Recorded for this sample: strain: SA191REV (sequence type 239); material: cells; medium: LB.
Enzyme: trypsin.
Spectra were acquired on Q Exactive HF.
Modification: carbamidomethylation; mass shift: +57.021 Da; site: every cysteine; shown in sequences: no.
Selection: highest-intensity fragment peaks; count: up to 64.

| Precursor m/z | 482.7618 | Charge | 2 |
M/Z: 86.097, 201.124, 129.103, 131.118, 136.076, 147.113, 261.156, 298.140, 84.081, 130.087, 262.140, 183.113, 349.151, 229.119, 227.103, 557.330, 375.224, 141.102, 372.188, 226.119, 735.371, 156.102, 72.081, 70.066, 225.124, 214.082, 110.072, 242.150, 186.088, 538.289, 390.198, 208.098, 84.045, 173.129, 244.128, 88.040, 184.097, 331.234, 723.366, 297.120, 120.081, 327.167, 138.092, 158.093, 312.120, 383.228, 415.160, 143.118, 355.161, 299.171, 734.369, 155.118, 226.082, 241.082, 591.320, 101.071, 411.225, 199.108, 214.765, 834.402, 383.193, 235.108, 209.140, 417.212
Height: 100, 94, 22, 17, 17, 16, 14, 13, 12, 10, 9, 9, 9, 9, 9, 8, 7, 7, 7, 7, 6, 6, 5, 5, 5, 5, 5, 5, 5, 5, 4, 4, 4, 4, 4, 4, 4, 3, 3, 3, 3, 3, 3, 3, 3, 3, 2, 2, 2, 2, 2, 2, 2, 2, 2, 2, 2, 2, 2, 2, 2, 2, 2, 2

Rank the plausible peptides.
1. LQNAYLDK, 90%

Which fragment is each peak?
immonium L/I = 86.097; y1-H2O = 129.103; immonium Y = 136.076; y1 = 147.113; immonium K-NH3 = 84.081; y1-NH3 = 130.087; y2 = 262.140; int. NAY = 349.151; y3 = 375.224; b2-NH3 = 225.124; b2 = 242.150; y4 = 538.289; immonium Q-NH3 = 84.045; y2-H2O = 244.128; immonium D = 88.040; y6 = 723.366; y5-H2O = 591.320; immonium Q = 101.071; y7-NH3 = 834.402; y7-H2O 2+ = 417.212